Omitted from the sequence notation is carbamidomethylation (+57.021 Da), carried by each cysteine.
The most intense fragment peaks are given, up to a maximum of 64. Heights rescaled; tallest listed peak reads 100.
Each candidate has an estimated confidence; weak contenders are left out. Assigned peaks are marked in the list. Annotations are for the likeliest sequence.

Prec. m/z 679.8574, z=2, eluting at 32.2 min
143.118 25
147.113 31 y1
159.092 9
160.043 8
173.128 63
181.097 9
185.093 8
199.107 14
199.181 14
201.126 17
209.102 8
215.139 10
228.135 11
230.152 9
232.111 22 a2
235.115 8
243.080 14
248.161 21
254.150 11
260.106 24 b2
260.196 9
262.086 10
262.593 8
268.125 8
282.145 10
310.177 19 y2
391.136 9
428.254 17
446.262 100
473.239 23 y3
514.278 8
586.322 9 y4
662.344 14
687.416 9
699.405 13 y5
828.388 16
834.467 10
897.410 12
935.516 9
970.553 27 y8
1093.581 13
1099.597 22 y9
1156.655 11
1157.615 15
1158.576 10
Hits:
1. VCETGILLYYK [99%]
Precursor mass error: +3.7 ppm
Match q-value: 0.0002
Precursor neutral mass: 1357.700 Da
Residues whose order the peaks leave open: V1-C2, T4-I6

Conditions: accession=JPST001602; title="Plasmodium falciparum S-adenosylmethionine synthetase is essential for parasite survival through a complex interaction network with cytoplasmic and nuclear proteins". Sample details: organism: Plasmodium falciparum; strain: NF54; extract: streptavidin pull-down of biotinylated proteins; method: nanoLC-MS/MS Orbitrap Exploris 480 DDA positive mode. The digestion used trypsin. Fragmentation mode: HCD.